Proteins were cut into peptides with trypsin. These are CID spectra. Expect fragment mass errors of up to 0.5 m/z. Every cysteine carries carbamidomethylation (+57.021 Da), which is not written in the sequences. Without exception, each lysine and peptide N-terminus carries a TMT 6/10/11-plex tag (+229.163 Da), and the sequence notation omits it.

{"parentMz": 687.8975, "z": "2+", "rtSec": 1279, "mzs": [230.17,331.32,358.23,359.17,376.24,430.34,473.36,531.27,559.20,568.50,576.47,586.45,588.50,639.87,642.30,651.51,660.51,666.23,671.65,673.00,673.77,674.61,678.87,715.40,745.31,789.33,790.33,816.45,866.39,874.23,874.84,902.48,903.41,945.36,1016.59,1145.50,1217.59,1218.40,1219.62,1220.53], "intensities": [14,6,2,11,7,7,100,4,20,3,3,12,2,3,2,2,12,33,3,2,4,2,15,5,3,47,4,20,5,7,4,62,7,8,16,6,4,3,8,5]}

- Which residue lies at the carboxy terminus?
  Lysine, symbol K.

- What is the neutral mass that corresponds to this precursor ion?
  That works out to 1373.780 Da: (m/z − 1.00728) × 2.

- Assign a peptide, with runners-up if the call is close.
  {"EAETEIPK": "high, 99%"}

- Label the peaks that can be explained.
  331.32 a(1)
358.23 y(1)-H2O
359.17 b(1)
376.24 y(1)
430.34 b(2)
473.36 y(2) or y(6)++
531.27 a(3)
559.20 b(3)
568.50 y(3)-H2O
586.45 y(3)
642.30 b(4)-H2O
678.87 prec-H2O++
715.40 y(4)
789.33 b(5)
790.33 b(5) 13C
816.45 y(5)
902.48 b(6)
903.41 b(6) 13C
945.36 y(6)
1016.59 y(7)

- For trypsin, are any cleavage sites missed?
  Missed sites: 0.